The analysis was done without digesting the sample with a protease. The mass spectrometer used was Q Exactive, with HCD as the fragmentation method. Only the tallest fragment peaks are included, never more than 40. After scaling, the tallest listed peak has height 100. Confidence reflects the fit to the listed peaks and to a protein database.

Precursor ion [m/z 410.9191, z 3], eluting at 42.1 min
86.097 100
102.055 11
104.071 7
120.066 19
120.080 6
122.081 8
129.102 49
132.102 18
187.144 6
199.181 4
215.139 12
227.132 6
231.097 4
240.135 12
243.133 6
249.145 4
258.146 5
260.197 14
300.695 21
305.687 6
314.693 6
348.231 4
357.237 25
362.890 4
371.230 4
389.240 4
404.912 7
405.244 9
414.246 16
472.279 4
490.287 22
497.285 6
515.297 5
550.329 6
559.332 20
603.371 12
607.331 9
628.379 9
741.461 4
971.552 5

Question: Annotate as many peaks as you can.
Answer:
y1 +L: 132.102
y2 +K: 260.197
y3 +E: 389.240
y4 +T: 490.287
y5 +I: 603.371
b3 +REK: 414.246
b4 +T: 515.297
b5 +L: 628.379
b5²⁺: 314.693
b6 +I: 741.461
b8 +TE: 971.552
b9²⁺ +K: 550.329
y3-H2O: 371.230
y4-H2O: 472.279
b4-H2O: 497.285
b4-H2O²⁺: 249.145
b5-H2O²⁺: 305.687
p-H2O³⁺: 404.912
p-NH3³⁺: 405.244
internal TL-CO: 187.144
internal TL: 215.139
internal TE: 231.097
internal EK-H2O: 240.135
internal EK: 258.146
immonium L/I: 86.097
immonium E: 102.055

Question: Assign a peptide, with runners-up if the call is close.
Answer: REKTLITEKL 99%

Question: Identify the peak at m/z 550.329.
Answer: The ion b9²⁺ accounts for m/z 550.329: the first 9 residues (REKTLITEK), charge 2+.